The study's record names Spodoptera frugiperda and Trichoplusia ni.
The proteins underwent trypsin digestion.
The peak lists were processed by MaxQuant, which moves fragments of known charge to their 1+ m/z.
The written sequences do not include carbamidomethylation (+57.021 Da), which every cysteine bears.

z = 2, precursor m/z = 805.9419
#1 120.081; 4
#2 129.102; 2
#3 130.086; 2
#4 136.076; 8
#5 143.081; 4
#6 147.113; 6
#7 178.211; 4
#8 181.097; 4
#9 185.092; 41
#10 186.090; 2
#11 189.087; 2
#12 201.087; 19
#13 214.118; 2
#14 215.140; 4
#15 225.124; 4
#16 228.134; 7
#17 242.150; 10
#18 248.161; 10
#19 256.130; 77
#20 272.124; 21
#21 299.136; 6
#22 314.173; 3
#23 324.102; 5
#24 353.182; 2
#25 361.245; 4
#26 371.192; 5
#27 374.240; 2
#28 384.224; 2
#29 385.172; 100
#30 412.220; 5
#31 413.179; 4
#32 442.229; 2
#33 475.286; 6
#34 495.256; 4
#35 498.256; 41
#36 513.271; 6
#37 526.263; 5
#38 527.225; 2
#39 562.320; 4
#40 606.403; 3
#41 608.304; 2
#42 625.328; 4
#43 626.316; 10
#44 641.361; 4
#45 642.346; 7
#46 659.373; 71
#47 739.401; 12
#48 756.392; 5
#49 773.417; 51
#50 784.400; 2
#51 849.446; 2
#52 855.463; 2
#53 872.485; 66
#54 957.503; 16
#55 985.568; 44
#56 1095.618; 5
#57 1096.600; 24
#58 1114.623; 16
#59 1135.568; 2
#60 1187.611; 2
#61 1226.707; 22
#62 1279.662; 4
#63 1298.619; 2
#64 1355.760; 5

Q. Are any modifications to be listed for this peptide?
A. Yes: acetylation on the N-terminus.

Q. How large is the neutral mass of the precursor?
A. Applying (m/z − 1.00728) × 2 yields 1609.869 Da.

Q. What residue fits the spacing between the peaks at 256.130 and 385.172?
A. The observed gap, 129.042, agrees with the residue mass of glutamate (E), 129.043.

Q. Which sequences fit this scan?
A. (ac)-AAAEIQIVNPSNLTK (very high, 99%)

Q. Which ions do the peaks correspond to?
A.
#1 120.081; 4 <unknown>
#2 129.102; 2 <y1-H2O>
#3 130.086; 2 <y1-NH3>
#4 136.076; 8 <unknown>
#5 143.081; 4 <int. AA>
#6 147.113; 6 <y1>
#7 178.211; 4 <unknown>
#8 181.097; 4 <unknown>
#9 185.092; 41 <b2>
#10 186.090; 2 <unknown>
#11 189.087; 2 <unknown>
#12 201.087; 19 <int. AE>
#13 214.118; 2 <int. VN>
#14 215.140; 4 <int. LT>
#15 225.124; 4 <unknown>
#16 228.134; 7 <a3>
#17 242.150; 10 <int. IQ>
#18 248.161; 10 <y2>
#19 256.130; 77 <b3>
#20 272.124; 21 <int. AAE>
#21 299.136; 6 <int. NPS>
#22 314.173; 3 <int. AEI>
#23 324.102; 5 <unknown>
#24 353.182; 2 <int. EIQ-H2O>
#25 361.245; 4 <y3>
#26 371.192; 5 <int. EIQ>
#27 374.240; 2 <unknown>
#28 384.224; 2 <unknown>
#29 385.172; 100 <b4>
#30 412.220; 5 <int. PSNL>
#31 413.179; 4 <int. NPSN>
#32 442.229; 2 <int. AEIQ>
#33 475.286; 6 <y4>
#34 495.256; 4 <unknown>
#35 498.256; 41 <b5>
#36 513.271; 6 <int. PSNLT>
#37 526.263; 5 <unknown>
#38 527.225; 2 <unknown>
#39 562.320; 4 <y5>
#40 606.403; 3 <unknown>
#41 608.304; 2 <b6-H2O>
#42 625.328; 4 <unknown>
#43 626.316; 10 <b6>
#44 641.361; 4 <y6-H2O>
#45 642.346; 7 <y6-NH3>
#46 659.373; 71 <y6>
#47 739.401; 12 <b7>
#48 756.392; 5 <y7-NH3>
#49 773.417; 51 <y7>
#50 784.400; 2 <unknown>
#51 849.446; 2 <unknown>
#52 855.463; 2 <y8-NH3>
#53 872.485; 66 <y8>
#54 957.503; 16 <unknown>
#55 985.568; 44 <y9>
#56 1095.618; 5 <y10-H2O>
#57 1096.600; 24 <y10-NH3>
#58 1114.623; 16 <unknown>
#59 1135.568; 2 <unknown>
#60 1187.611; 2 <unknown>
#61 1226.707; 22 <y11>
#62 1279.662; 4 <unknown>
#63 1298.619; 2 <unknown>
#64 1355.760; 5 <y12>

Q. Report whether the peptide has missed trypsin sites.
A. Zero.

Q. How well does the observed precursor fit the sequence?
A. Calculated m/z 805.9410 implies an error of +1.1 ppm.

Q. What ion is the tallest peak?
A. The ion b4 accounts for m/z 385.172: the first 4 residues (AAAE), charge 1+.

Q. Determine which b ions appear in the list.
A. b2, b3, b4, b5, b6 and b7.